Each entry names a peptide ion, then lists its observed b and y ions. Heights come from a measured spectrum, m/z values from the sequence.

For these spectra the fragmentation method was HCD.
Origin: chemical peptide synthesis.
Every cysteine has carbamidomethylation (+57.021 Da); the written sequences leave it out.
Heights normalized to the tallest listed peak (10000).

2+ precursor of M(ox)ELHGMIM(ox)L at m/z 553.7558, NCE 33
<peaks>
peak(132.102, 3118) "y1"
peak(277.085, 978) "b2"
peak(279.137, 3826) "y2"
peak(358.149, 947) "b6++"
peak(390.169, 849) "b3"
peak(414.691, 737) "b7++"
peak(480.238, 449) "y8++"
peak(488.208, 471) "b8++"
peak(527.228, 1153) "b4"
peak(584.250, 2108) "b5"
peak(715.290, 10000) "b6"
peak(828.374, 9448) "b7"
peak(975.410, 1193) "b8"
</peaks>

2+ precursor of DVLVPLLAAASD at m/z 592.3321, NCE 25
<peaks>
peak(134.045, 3157) "y1"
peak(215.103, 3372) "b2"
peak(221.077, 9805) "y2"
peak(292.114, 2020) "y3"
peak(328.187, 10000) "b3"
peak(363.151, 1450) "y4"
peak(427.255, 5210) "b4"
peak(434.188, 1637) "y5"
peak(547.272, 1604) "y6"
peak(750.476, 1555) "b7"
peak(757.409, 8120) "y8"
peak(821.513, 2279) "b8"
peak(856.477, 1488) "y9"
peak(892.550, 2583) "b9"
peak(963.587, 1454) "b10"
</peaks>

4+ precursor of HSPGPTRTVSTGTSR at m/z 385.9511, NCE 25
<peaks>
peak(175.119, 1226) "y1"
peak(182.103, 237) "y3++"
peak(210.614, 174) "y4++"
peak(225.098, 8169) "b2"
peak(261.138, 676) "y5++"
peak(262.151, 3506) "y2"
peak(363.199, 4446) "y3"
peak(367.191, 288) "b7++"
peak(379.172, 3274) "b4"
peak(388.211, 218) "y11+++"
peak(417.714, 3132) "b8++"
peak(420.220, 10000) "y4"
peak(427.218, 167) "b13+++"
peak(467.249, 6021) "b9++"
peak(510.765, 3394) "b10++"
peak(521.268, 2479) "y5"
peak(533.286, 833) "y10++"
peak(561.289, 505) "b11++"
peak(581.812, 548) "y11++"
peak(589.799, 254) "b12++"
peak(608.300, 570) "y6"
peak(610.323, 230) "y12++"
</peaks>